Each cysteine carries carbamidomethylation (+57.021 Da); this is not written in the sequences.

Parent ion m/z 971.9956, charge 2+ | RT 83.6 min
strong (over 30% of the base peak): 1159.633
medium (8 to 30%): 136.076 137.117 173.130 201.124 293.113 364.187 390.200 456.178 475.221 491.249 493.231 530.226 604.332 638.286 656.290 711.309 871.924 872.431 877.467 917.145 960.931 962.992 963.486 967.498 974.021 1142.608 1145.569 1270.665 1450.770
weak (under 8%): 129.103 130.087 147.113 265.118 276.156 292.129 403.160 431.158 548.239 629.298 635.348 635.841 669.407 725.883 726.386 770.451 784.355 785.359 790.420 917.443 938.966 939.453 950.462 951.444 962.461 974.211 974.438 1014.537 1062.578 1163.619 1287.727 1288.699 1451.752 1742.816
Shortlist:
1. SIYEYQPGKSSVLTNEK	0.99
Elemental formula: C86H135N21O30 | Monoisotopic mass: 1941.9684 Da | Share of listed intensity explained: 71% | Bond coverage: 12 of 16 | Protein: Sorbin and SH3 domain-containing protein 1 (SORBS1, Q9BX66) | Precursor neutral mass: 1941.977 Da | Order not shown by the fragments: S1-I2, G8-K9, S10-V12
Peaks accounted for: 129.103 y1-H2O, 130.087 y1-NH3, 136.076 imm(Y), 147.113 y1, 173.130 a2, 201.124 b2, 265.118 internal YE-CO, 276.156 y2, 292.129 internal YQ, 293.113 internal YE, 364.187 b3, 390.200 y3, 456.178 internal YEY, 475.221 b4-H2O, 491.249 y4, 493.231 b4, 604.332 y5, 635.348 y12-H2O++, 635.841 y12-NH3++, 638.286 b5-H2O, 656.290 b5, 725.883 y13++, 726.386 y13++ M+1, 784.355 b6, 871.924 y15++, 872.431 y15++ M+1, 877.467 y8, 962.992 precursor-H2O++, 963.486 precursor-NH3++, 1062.578 y10, 1142.608 y11-NH3, 1159.633 y11, 1270.665 y12-NH3, 1450.770 y13

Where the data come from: Species sampled: Homo sapiens. Recorded for this sample: material: FFPE prostate tissue; extract: whole cell protein extract; method: super-SILAC spike-in, SAX fractionation, Q Exactive. Proteolysis: trypsin. MS2 fragmentation method: HCD.